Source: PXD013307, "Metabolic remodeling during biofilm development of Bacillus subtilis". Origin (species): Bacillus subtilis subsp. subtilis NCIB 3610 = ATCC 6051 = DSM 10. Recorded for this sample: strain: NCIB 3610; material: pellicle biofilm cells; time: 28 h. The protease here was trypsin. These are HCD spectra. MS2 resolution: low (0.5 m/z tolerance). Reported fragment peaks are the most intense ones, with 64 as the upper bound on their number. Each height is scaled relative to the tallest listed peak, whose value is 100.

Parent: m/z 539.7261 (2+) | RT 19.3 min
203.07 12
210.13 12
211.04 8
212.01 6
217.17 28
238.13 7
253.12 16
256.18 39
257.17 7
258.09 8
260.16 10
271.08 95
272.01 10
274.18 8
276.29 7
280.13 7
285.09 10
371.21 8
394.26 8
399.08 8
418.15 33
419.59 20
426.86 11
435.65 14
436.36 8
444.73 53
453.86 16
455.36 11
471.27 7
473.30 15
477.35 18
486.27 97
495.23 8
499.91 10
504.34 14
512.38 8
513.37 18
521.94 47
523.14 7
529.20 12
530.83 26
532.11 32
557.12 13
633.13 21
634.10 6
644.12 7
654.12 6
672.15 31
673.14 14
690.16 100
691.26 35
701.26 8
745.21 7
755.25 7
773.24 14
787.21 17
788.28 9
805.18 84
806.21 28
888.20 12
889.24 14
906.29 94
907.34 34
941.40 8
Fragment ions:
271.08,y2 +HD
418.15,y3 +F
532.11,y4 +N
633.13,y5 +T
690.16,y6 +G
805.18,y7 +D
906.29,y8 +T
453.86,y8++
504.34,y9++ +T
274.18,b3 +ATT
473.30,b9++
787.21,y7-H2O
889.24,y8-NH3
495.23,y9-H2O++
371.21,b4-H2O
529.20,b6-H2O
644.12,b7-NH3
530.83,precursor-H2O++
634.10,y5 iso1
691.26,y6 iso1
788.28,y7-H2O iso1
806.21,y7 iso1
907.34,y8 iso1
Match: ATTDGTNFHD
Est. probability: 99%
Other possibilities: none found
Modifications: none
Formula: C44H63N13O19
Precursor error: +1.2 ppm
Share of listed intensity explained: 52%
Backbone bonds with an ion: 9 of 9
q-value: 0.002
Source protein: Sulfite reductase [NADPH] hemoprotein beta-component (cysI, O32213)
Organism: Bacillus subtilis
Measured neutral mass: 1077.438 Da
Order not shown by the fragments: none